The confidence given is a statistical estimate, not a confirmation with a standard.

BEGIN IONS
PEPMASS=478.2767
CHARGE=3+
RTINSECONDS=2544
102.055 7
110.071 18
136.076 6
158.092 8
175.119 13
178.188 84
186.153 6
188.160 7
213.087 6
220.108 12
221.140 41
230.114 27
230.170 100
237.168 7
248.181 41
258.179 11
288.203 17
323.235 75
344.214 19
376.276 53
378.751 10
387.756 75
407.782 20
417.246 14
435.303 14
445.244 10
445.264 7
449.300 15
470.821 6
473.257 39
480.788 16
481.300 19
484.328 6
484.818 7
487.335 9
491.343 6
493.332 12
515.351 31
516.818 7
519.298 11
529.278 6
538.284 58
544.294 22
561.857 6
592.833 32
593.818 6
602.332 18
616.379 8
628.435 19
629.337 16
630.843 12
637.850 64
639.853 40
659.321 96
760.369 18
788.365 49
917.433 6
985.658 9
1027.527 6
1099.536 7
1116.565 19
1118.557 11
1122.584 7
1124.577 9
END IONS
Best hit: (tmt)-NEADELRK(tmt)
P(correct): 99%
Other possibilities: none in contention
Chemical formula: C55[13C]8H107N15[15N]2O20
Monoisotopic mass: 1431.8087 Da
Mass error: -0.3 ppm
Matched intensity: 45%
Backbone bonds with an ion: 6 of 7
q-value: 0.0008
Protein: Apolipoprotein L1 (APOL1, O14791)
Position in protein: 106-113
Protein's organism: Homo sapiens
Precursor neutral mass: 1431.808 Da
Residues whose order the peaks leave open: L6-R7
Marked peaks:
376.276  y1+
323.235  y3++
387.756  y4++
480.788  y6++
344.214  b1+
473.257  b2+
544.294  b3+
659.321  b4+
788.365  b5+
529.278  b7++
515.351  y2-NH3+
258.179  y2-NH3++
628.435  y3-NH3+
378.751  y4-H2O++
760.369  a5+
102.055  immonium E
230.170  cleaved tag

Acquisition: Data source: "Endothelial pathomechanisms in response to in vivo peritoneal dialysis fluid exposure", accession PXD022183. Sample species: Homo sapiens. Cleavage enzyme: trypsin. Peptides were fragmented with HCD and the spectra were recorded on Q Exactive.